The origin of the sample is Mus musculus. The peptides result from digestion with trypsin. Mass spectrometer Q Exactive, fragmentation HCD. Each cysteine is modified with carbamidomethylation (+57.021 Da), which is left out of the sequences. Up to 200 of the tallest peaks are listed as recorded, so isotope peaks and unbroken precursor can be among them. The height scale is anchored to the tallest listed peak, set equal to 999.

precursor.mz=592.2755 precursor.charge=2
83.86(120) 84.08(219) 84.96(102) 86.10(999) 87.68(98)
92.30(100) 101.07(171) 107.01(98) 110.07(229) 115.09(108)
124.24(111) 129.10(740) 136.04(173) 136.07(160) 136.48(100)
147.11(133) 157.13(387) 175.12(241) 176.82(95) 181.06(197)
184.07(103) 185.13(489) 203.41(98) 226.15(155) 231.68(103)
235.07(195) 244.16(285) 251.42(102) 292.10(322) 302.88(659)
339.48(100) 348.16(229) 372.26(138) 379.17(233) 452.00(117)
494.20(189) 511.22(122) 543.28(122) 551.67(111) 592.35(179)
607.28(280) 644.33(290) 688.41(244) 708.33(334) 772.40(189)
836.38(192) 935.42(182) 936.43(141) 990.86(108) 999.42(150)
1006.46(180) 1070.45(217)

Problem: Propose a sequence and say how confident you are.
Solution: IAM(diox)QTLDM(ox)GR
Reliability: 0.90
Close rivals: none found

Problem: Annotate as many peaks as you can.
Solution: 86.10 = immonium L/I; 101.07 = immonium Q; 157.13 = a2; 175.12 = y1; 185.13 = b2; 348.16 = b3; 379.17 = y3; 494.20 = y4; 543.28 = y5-CH4SO; 607.28 = y5; 644.33 = y6-CH4SO; 708.33 = y6; 772.40 = y7-CH4SO; 836.38 = y7; 935.42 = y8-CH4SO; 936.43 = y8-CH4SO 13C; 999.42 = y8; 1006.46 = y9-CH4SO; 1070.45 = y9

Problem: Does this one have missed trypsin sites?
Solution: No missed cleavages.

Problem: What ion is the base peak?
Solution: Ion immonium L/I is the peak at m/z 86.10: the immonium ion of leucine or isoleucine.